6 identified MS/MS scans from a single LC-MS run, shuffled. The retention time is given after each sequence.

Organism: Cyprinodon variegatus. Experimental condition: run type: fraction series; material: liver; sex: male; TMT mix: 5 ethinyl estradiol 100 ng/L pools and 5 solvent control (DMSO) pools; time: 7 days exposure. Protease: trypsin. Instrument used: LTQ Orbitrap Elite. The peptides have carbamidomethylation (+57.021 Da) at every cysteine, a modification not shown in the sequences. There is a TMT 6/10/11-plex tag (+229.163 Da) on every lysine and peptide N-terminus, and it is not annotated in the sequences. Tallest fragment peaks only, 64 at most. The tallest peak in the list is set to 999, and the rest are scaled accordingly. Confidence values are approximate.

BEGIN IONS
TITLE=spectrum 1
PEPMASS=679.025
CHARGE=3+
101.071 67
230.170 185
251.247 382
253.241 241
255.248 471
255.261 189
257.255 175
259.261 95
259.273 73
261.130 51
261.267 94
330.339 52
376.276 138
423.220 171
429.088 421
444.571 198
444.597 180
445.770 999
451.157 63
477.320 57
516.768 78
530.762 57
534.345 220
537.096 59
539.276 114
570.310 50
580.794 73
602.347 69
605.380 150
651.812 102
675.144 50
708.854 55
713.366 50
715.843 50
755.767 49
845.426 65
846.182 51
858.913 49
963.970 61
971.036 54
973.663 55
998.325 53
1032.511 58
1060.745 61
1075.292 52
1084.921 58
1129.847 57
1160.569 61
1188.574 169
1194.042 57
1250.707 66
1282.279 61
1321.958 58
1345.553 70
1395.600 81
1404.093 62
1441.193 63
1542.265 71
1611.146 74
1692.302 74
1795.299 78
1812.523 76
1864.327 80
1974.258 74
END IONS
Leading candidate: DRTQDSQQNQAGTK
How sure: 0.99
Fragment ions:
534.345,y3+
230.170,cleaved tag
423.220,b5++
1188.574,b8+
605.380,y4+
376.276,y1+
651.812,b9++
602.347,b3+
101.071,immonium Q
845.426,b5+
477.320,y2+
530.762,b7++
708.854,y11-NH3++
715.843,b10++
713.366,b4-NH3+
tR = 37.3 min

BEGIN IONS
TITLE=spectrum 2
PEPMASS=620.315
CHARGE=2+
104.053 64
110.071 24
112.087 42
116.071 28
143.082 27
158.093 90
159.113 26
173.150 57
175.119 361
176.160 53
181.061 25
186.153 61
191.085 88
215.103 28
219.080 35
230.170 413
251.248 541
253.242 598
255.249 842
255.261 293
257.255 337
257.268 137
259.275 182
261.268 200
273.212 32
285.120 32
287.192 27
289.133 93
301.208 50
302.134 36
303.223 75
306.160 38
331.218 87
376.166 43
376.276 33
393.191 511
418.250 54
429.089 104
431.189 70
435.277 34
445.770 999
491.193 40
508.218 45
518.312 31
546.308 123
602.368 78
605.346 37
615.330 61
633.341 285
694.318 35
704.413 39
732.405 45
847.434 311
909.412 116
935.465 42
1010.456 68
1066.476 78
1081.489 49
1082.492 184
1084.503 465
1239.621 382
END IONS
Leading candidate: TSQSVDSMR
How sure: 0.99
Fragment ions:
393.191,y3+
230.170,cleaved tag
1239.621,precursor+
175.119,y1+
847.434,b6+
633.341,b4+
546.308,b3+
909.412,y8+
289.133,y2-NH3+
158.093,y1-NH3+
331.218,b1+
303.223,a1+
104.053,immonium M
615.330,b4-H2O+
418.250,b2+
732.405,b5+
508.218,y4+
376.166,y3-NH3+
112.087,immonium R-NH3
491.193,y4-NH3+
704.413,a5+
306.160,y2+
605.346,a4+
302.134,int(SVD)
694.318,y6+
518.312,a3+
tR = 52.2 min

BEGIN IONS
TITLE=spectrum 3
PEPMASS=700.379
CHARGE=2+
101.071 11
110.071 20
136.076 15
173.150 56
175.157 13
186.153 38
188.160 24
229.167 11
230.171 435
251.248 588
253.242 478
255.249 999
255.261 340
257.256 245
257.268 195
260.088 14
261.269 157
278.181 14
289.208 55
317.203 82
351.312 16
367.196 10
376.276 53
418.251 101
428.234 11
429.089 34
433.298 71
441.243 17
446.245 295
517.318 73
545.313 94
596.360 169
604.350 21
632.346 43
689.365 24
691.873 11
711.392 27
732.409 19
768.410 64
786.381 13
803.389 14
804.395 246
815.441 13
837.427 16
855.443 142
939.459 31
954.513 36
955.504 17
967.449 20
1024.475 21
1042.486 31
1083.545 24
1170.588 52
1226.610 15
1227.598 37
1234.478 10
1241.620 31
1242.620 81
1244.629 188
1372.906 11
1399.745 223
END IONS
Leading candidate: SEVSGDYGK
How sure: 0.99
Fragment ions:
230.171,cleaved tag
446.245,b2+
804.395,b6+
1399.745,precursor+
596.360,y3+
855.443,y6+
418.251,a2+
545.313,b3+
317.203,b1+
517.318,a3+
433.298,y2+
768.410,y5+
289.208,a1+
376.276,y1+
632.346,b4+
954.513,y7+
939.459,a7+
711.392,y4+
689.365,b5+
1083.545,y8+
1024.475,b8+
604.350,a4+
967.449,b7+
837.427,y6-H2O+
136.076,immonium Y
260.088,int(SGD)
786.381,b6-H2O+
428.234,b2-H2O+
tR = 70.5 min

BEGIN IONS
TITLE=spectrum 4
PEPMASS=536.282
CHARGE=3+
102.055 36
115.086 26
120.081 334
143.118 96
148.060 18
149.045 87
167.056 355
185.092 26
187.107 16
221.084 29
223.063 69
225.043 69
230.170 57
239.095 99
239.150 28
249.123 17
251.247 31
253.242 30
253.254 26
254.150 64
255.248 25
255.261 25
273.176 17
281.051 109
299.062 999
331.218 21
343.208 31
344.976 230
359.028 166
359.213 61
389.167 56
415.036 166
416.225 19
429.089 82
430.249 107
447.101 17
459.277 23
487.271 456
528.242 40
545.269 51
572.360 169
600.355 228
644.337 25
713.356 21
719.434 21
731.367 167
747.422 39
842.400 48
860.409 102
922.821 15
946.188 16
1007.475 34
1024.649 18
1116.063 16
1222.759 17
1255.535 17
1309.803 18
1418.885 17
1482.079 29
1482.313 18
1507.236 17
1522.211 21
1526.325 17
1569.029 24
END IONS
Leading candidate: EAGIFESVRPSGE
How sure: 0.99
Fragment ions:
487.271,b3+
120.081,immonium F
600.355,b4+
572.360,a4+
731.367,y7+
430.249,b2+
860.409,y8+
359.213,b1+
230.170,cleaved tag
389.167,y4+
545.269,y5+
842.400,y8-H2O+
528.242,y5-NH3+
747.422,b5+
102.055,immonium E
1007.475,y9+
343.208,int(SVR)
644.337,y6+
459.277,a3+
713.356,y7-H2O+
331.218,a1+
148.060,y1+
tR = 108.4 min

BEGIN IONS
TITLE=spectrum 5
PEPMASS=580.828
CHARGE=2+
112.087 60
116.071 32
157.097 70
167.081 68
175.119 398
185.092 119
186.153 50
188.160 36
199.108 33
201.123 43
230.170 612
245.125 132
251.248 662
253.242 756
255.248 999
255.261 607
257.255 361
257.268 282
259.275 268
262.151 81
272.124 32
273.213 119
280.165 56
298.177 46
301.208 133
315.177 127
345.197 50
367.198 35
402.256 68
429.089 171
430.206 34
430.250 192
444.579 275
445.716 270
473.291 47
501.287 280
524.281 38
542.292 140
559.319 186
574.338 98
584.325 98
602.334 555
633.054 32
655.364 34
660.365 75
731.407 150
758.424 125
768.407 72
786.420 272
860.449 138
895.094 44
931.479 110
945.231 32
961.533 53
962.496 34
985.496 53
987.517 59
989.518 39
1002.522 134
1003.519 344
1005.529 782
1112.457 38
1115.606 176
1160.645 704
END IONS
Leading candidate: AEATPSISR
How sure: 0.99
Fragment ions:
1160.645,precursor+
230.170,cleaved tag
602.334,b4+
175.119,y1+
501.287,b3+
786.420,b6+
430.250,b2+
559.319,y5+
731.407,y7+
542.292,y5-NH3+
860.449,y8+
301.208,b1+
245.125,y2-NH3+
758.424,a6+
273.213,a1+
574.338,a4+
584.325,b4-H2O+
262.151,y2+
660.365,y6+
768.407,b6-H2O+
402.256,a2+
112.087,immonium R-NH3
280.165,y5++
473.291,a3+
298.177,int(PSI)
tR = 60.4 min

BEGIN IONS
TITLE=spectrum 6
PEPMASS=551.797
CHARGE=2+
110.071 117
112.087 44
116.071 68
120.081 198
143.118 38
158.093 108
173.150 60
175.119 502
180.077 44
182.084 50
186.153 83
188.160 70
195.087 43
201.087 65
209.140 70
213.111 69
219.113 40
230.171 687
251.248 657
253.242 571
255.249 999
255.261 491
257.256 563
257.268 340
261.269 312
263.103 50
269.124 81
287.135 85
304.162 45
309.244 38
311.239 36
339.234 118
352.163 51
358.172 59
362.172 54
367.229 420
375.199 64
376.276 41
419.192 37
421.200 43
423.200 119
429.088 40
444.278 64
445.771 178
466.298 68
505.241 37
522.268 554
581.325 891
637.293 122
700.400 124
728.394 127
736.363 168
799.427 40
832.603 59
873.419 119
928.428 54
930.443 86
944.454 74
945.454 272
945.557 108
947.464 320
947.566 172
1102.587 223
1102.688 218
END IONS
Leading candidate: HVDFAER
How sure: 0.99
Fragment ions:
581.325,b3+
230.171,cleaved tag
522.268,y4+
175.119,y1+
367.229,b1+
1102.587,precursor+
120.081,immonium F
736.363,y6+
728.394,b4+
700.400,a4+
637.293,y5+
339.234,a1+
110.071,immonium H
158.093,y1-NH3+
287.135,y2-NH3+
466.298,b2+
375.199,y3+
358.172,y3-NH3+
362.172,int(VDF)
304.162,y2+
112.087,immonium R-NH3
799.427,b5+
505.241,y4-NH3+
tR = 55.7 min